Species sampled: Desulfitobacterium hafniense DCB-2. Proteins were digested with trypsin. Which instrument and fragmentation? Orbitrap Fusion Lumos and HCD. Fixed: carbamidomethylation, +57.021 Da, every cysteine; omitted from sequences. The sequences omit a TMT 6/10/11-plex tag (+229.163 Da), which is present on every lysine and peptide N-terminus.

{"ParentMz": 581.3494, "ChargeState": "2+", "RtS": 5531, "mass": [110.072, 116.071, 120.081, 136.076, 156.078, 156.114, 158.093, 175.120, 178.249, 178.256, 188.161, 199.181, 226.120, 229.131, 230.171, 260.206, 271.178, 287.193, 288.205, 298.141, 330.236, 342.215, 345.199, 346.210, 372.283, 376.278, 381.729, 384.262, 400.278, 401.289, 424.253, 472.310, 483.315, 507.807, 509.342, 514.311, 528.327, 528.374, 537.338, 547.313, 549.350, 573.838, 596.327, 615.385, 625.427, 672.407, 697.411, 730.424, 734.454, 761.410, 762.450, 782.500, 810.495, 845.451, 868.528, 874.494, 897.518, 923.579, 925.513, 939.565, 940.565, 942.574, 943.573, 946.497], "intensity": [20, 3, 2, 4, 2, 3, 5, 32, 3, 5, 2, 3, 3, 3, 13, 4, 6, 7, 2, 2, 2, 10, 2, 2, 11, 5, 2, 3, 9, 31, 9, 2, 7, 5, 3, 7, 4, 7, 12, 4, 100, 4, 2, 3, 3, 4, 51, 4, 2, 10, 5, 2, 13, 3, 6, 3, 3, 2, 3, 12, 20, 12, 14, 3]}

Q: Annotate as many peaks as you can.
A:
y1 +R	175.120
y2 +L	288.205
y3 +L	401.289
y5 +VD	615.385
b1 +G	287.193
b2 +L	400.278
b3 +M(ox)	547.313
b5 +VD	761.410
b6 +L	874.494
y1-NH3	158.093
y2-NH3	271.178
y3-NH3	384.262
b3-CH4SO	483.315
b5-CH4SO	697.411
b6-CH4SO	810.495
b7-CH4SO	923.579
a2	372.283
parent-CH4SO²⁺	549.350
intact tag	230.171

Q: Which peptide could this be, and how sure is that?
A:
1. GLM(ox)VDLLR (99%)

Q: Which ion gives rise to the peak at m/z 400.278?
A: Ion b2 is the peak at m/z 400.278: the first 2 residues (GL), charge 1+.

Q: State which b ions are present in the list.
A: b1, b2, b3, b5 and b6.